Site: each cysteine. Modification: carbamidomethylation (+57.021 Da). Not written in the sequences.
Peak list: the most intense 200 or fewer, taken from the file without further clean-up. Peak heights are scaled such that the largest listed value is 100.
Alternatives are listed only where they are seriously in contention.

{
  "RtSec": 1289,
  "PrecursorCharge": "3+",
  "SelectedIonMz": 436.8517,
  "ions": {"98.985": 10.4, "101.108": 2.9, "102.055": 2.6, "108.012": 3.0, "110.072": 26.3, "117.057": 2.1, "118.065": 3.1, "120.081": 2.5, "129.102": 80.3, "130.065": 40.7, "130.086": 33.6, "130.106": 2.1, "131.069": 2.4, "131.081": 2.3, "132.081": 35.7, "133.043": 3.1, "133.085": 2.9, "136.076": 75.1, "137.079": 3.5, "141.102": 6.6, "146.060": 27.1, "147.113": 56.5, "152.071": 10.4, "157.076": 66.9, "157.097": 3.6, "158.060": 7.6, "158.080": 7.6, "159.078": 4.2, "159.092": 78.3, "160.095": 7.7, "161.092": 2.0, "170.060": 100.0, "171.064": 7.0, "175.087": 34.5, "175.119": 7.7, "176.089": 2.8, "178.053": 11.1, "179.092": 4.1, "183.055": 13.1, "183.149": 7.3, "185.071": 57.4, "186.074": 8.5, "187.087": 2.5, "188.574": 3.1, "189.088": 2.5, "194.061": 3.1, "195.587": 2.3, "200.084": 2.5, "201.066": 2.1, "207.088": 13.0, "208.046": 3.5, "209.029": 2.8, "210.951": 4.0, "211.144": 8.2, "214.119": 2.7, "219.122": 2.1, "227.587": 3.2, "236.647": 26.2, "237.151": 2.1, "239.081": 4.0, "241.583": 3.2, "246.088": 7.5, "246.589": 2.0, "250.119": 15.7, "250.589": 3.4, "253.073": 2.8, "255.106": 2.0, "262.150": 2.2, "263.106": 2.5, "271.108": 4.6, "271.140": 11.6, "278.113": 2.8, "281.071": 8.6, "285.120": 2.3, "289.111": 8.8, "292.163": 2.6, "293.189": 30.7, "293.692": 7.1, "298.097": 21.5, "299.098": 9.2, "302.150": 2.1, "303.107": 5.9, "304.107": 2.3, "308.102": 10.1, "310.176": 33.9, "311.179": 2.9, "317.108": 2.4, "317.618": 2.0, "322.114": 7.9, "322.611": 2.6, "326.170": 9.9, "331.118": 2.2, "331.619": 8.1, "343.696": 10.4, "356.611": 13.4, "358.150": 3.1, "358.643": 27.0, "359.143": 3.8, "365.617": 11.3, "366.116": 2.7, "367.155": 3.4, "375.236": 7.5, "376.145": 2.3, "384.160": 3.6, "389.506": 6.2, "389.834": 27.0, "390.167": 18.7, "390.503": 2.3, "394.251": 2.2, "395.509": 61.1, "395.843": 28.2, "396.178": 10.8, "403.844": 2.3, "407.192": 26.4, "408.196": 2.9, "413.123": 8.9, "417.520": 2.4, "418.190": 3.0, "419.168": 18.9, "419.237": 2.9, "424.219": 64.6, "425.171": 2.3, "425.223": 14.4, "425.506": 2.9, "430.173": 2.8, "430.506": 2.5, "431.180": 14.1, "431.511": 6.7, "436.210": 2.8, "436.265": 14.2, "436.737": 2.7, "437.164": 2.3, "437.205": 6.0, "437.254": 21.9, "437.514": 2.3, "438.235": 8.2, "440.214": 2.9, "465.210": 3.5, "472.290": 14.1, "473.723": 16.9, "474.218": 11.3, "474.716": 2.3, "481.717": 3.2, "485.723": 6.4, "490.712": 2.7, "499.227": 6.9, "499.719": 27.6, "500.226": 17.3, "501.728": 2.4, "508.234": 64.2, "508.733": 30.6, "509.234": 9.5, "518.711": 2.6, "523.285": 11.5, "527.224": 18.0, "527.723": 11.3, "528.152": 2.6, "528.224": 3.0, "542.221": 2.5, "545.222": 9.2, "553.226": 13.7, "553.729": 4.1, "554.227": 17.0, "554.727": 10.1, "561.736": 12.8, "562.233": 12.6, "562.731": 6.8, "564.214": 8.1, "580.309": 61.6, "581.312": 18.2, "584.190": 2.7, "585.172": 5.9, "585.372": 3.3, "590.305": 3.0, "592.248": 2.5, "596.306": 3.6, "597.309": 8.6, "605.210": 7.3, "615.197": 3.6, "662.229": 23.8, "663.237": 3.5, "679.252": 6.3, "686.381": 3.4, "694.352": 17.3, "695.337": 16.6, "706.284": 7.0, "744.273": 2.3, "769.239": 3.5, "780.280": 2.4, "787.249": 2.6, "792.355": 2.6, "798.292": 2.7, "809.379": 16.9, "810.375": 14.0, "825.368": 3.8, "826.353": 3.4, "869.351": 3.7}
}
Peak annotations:
101.108	Imm-K
110.072	Imm-H
129.102	y1-H2O
130.086	y1-NH3
130.106	y1-H2O iso1
133.043	Imm-C(cam)
136.076	Imm-Y
137.079	Imm-Y iso1
147.113	y1
159.092	Imm-W
160.095	Imm-W iso1
241.583	b3-H2O 2+
250.589	b3 2+
262.150	y4 2+
271.140	NGV internal
292.163	y2-H2O
308.102	b4 2+
310.176	y2
311.179	y2 iso1
356.611	b5-NH3 2+
407.192	y3-NH3
408.196	y3-NH3 iso1
424.219	y3
425.223	y3 iso1
431.180	precursor-NH3 3+
431.511	precursor-NH3 3+ iso1
481.717	y8 2+
523.285	y4
553.226	y9-NH3 2+
553.729	y9-NH3 2+ iso1
561.736	y9 2+
562.233	y9 2+ iso1
562.731	y9 2+ iso2
580.309	y5
581.312	y5 iso1
615.197	b4
694.352	y6
769.239	b6-NH3
792.355	y7-NH3
809.379	y7
Shortlist:
#1 WCH(ox)DNGVNYK: 0.50
#2 W(ox)CHDNGVNYK: 0.40
Precursor neutral mass: 1307.533 Da

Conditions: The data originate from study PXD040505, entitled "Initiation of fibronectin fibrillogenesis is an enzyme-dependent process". The sample derives from Homo sapiens. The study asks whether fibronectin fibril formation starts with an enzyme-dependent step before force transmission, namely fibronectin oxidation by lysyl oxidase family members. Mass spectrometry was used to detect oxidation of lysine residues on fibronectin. Protease for the digest: trypsin. Frag. method: HCD.